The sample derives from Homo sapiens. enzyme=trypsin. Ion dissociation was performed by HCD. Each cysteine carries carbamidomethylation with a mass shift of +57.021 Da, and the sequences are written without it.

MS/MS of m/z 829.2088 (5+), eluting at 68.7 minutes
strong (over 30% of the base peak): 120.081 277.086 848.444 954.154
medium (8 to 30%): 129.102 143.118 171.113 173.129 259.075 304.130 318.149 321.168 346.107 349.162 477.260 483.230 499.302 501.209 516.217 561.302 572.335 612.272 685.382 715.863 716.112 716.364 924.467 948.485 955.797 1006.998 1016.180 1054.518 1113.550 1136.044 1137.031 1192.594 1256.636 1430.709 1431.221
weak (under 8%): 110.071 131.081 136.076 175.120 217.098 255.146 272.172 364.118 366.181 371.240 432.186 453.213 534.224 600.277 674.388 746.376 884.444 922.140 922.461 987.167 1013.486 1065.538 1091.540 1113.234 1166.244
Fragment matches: 175.120: y1, 272.172: y2, 371.240: y3, 499.302: y4, 685.382: y5, 848.444: y6, 1091.540: y8, 924.467: y14++, 1054.518: y16++, 1136.044: y17++, 1192.594: y18++, 1256.636: y19++, 1430.709: y23++, 954.154: y23+++, 987.167: y24+++, 1016.180: y25+++, 1113.234: y28+++, 171.113: b2, 318.149: b3, 534.224: b5, 255.146: y2-NH3, 516.217: b5-H2O, 143.118: a2, 259.075: int. M(+15.99)E-H2O, 277.086: int. M(+15.99)E, 346.107: int. M(+15.99)ES-H2O, 349.162: int. PGGH, 364.118: int. M(+15.99)ES, 477.260: int. PGGHK, 110.071: imm. H, 120.081: imm. F, 136.076: imm. Y, 1431.221: y23++ M+1
Proposed peptides: {"GLM(+15.99)ESISAGSFSVPGGHKLYMETKERIEQDYWQVPR": 0.99}
Modified residues: oxidation on M3 | Elemental formula: C183H281N49O57S2 | Theoretical neutral mass: 4141.0037 Da | Mass error: +0.9 ppm | Bonds covered: 19 of 35 | Neutral mass: 4141.008 Da